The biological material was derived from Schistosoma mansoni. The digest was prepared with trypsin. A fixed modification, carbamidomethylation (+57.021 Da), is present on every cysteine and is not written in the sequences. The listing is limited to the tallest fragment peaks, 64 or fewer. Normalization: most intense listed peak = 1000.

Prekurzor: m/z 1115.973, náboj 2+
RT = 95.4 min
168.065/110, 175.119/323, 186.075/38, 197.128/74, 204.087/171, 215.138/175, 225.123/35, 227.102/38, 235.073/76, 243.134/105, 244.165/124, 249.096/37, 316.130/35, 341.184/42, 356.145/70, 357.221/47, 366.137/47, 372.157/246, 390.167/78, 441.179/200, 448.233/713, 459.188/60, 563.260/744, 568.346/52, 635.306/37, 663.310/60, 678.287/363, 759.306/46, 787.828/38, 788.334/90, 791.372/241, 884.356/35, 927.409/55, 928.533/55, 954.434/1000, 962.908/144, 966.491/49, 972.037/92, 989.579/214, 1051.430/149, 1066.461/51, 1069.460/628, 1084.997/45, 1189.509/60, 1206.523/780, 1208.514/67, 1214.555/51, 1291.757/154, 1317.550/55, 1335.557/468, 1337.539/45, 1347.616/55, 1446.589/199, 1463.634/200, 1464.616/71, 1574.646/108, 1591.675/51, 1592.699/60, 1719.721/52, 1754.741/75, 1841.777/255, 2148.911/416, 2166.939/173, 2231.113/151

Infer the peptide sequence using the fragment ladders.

The neutral mass of the precursor (m/z 1115.973, 2+) is 2229.931 Da.

y ladder as read from the C-terminus, with water plus a proton (19.018) as the base:
y1 175.119: +156.101 = R
y3 448.233: +273.114 = a gap consistent with C(+57.02) + L/I, or S + W
y4 563.260: +115.027 = D
y5 678.287: +115.027 = D
y6 791.372: +113.085 = L/I
y7 954.434: +163.062 = Y
y8 1069.460: +115.026 = D
y9 1206.523: +137.063 = H
y10 1335.557: +129.034 = E
y12 1591.675: +256.118 = a gap consistent with Q + Q
y13 1754.741: +163.066 = Y
y14 1841.777: +87.036 = S
Last y ion to whole peptide (MH+): 389.16 = a stretch that the mass alone does not identify

The b ladder begins at 1.007 (a proton) and is read from the N-terminus:
b2 243.134: +242.127 = a gap consistent with E + L/I, or K + N
b3 390.167: +147.033 = M(+15.99)

These singly charged ions give only part of the sequence: [242.127]M[+15.9949]SY[256.118]EHDYLDD[273.114]R. Leu and Ile weigh the same, so both are written L.

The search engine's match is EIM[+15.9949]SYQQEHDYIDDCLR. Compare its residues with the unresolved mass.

EI weighs 242.127, for the gap of 242.127.
QQ weighs 256.117, for the gap of 256.118.
C[+57.0215]L weighs 273.115, for the gap of 273.114.
Whole peptide: calculated 2229.931 Da, measured 2229.931.

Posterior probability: 0.99
Ions assigned: 175.119 (y1) | 215.138 (a2) | 225.123 (b2-H2O) | 235.073 (int M[+15.9949]S) | 243.134 (b2) | 372.157 (b3-H2O) | 390.167 (b3) | 448.233 (y3) | 459.188 (b4-H2O) | 563.260 (y4) | 678.287 (y5) | 787.828 (y12-NH3++) | 791.372 (y6) | 954.434 (y7) | 1069.460 (y8) | 1206.523 (y9) | 1317.550 (y10-H2O) | 1335.557 (y10) | 1446.589 (y11-NH3) | 1574.646 (y12-NH3) | 1591.675 (y12) | 1719.721 (b14-CH4SO) | 1754.741 (y13) | 1841.777 (y14)